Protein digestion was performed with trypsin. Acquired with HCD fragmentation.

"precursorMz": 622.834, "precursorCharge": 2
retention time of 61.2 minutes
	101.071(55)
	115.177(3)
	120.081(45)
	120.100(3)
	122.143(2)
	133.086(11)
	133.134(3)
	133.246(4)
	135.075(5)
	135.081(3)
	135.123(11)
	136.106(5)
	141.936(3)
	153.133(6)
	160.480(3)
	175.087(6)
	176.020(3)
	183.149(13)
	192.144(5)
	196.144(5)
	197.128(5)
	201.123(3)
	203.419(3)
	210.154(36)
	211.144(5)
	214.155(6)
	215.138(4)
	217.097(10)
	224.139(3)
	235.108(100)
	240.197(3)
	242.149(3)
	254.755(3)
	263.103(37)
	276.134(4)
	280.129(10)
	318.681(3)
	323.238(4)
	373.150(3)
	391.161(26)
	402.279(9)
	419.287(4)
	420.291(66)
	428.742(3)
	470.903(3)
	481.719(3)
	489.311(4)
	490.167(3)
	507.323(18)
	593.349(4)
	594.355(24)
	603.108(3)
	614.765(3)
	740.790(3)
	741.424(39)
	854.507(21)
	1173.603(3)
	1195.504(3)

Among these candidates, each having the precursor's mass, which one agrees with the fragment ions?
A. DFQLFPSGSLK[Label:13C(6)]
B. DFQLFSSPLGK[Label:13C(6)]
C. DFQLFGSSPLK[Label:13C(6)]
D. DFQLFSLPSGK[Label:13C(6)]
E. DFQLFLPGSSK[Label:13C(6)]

Select B (DFQLFSSPLGK[Label:13C(6)]).

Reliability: 99%
Annotation: 101.071 (immonium Q); 120.081 (immonium F); 135.123 (y1-H2O); 136.106 (y1-NH3); 153.133 (y1); 183.149 (internal PL-CO); 192.144 (y2-H2O); 210.154 (y2); 211.144 (internal PL); 214.155 (internal QL-CO); 235.108 (a2); 242.149 (internal QL); 263.103 (b2); 276.134 (internal FQ); 323.238 (y3); 373.150 (b3-H2O); 391.161 (b3); 402.279 (y4-H2O); 420.291 (y4); 489.311 (y5-H2O); 507.323 (y5); 594.355 (y6); 741.424 (y7); 854.507 (y8)